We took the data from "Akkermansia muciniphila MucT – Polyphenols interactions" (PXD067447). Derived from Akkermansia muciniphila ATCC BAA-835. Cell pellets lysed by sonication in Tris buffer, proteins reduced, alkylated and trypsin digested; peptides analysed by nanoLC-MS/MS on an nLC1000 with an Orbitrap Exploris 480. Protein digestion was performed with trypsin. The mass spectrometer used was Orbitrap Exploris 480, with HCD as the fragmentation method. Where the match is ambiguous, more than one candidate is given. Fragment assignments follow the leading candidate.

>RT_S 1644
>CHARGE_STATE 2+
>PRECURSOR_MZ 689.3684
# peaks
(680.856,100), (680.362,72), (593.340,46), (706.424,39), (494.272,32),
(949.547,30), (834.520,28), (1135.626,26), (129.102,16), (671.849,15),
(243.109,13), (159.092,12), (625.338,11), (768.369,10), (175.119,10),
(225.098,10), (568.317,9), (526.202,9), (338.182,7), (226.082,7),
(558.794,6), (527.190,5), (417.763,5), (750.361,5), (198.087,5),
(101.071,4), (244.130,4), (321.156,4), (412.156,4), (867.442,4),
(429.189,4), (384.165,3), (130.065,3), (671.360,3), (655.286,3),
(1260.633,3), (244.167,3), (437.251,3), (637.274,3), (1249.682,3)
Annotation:
175.119: y1 +R
338.182: y2 +Y
437.251: y3 +V
494.272: y4 +G
593.340: y5 +V
706.424: y6 +I
834.520: y7 +K
417.763: y7²⁺
949.547: y8 +D
1135.626: y9 +W
568.317: y9²⁺
625.338: y10²⁺ +N
243.109: b2 +QN
429.189: b3 +W
321.156: y2-NH3
225.098: b2-H2O
226.082: b2-NH3
526.202: b4-H2O
527.190: b4-NH3
655.286: b5-NH3
768.369: b6-NH3
867.442: b7-NH3
101.071: a1
680.362: precursor-H2O²⁺
680.856: precursor-NH3²⁺
244.130: int(DK)
159.092: Imm-W
Proposed sequence: QNWDKIVGVYR
Posterior probability: 99%
Mods: none
Calculated mass: 1376.7201 Da
Precursor error: +1.6 ppm
Intensity explained: 88%
Bonds covered: 10 of 10
Taxon: Akkermansia muciniphila
Neutral mass: 1376.722 Da
Residues whose order the peaks leave open: none